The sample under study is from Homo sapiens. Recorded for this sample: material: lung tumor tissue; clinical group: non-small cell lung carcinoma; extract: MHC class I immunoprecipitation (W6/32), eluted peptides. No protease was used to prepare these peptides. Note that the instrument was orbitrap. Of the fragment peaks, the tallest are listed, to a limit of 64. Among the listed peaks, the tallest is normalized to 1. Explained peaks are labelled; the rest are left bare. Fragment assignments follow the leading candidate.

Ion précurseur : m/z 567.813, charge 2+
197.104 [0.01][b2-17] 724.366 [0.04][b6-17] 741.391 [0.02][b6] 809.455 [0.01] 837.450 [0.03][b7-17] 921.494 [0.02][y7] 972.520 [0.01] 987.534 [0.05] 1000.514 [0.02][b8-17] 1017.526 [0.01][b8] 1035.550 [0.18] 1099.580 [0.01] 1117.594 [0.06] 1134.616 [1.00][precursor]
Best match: GRFSHRIYV - very likely
Mods: none
Calculated monoisotopic mass: 1133.6094 Da
Share of listed intensity explained: 78%
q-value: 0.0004
Protein match: Dolichyl-diphosphooligosaccharide--protein glycosyltransferase subunit STT3A (STT3A, P46977)
Residues: 230-238
Organism: Homo sapiens
Order not fixed by the main ion series: G1-R2, F3-R6, I7-Y8